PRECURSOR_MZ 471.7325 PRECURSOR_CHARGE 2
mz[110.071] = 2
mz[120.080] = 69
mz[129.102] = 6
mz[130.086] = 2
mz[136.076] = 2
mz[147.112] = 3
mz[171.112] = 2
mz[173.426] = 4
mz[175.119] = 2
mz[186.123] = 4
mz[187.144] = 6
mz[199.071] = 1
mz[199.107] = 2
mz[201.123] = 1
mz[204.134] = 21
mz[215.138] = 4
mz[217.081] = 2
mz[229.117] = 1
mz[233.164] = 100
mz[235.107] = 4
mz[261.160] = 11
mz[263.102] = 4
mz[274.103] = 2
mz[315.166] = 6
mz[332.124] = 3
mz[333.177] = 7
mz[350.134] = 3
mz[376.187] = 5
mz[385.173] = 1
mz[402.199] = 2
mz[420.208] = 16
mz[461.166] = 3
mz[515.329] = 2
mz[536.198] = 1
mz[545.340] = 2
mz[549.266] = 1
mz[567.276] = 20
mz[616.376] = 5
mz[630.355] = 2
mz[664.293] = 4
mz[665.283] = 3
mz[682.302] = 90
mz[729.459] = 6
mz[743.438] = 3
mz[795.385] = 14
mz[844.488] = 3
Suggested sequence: FIDFSEGK - 99%
Modifications: none | Share of listed intensity explained: 89% | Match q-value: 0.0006 | Measured neutral mass: 941.450 Da
Explained peaks: 147.112 -> y1 | 204.134 -> y2 | 333.177 -> y3 | 420.208 -> y4 | 567.276 -> y5 | 682.302 -> y6 | 795.385 -> y7 | 261.160 -> b2 | 376.187 -> b3 | 129.102 -> y1-H2O | 130.086 -> y1-NH3 | 186.123 -> y2-H2O | 315.166 -> y3-H2O | 402.199 -> y4-H2O | 549.266 -> y5-H2O | 664.293 -> y6-H2O | 665.283 -> y6-NH3 | 233.164 -> a2 | 199.071 -> internal SE-H2O | 201.123 -> internal ID-CO | 217.081 -> internal SE | 229.117 -> internal ID | 235.107 -> internal FS | 263.102 -> internal DF | 274.103 -> internal SEG | 332.124 -> internal DFS-H2O | 350.134 -> internal DFS | 120.080 -> imm. F

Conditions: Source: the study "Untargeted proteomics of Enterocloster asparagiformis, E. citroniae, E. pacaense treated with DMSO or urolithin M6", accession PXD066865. Sample conditions: material: cell lysate; treatment: vehicle (DMSO); time: 4 h. enzyme=trypsin. Spectra were acquired on Orbitrap Fusion.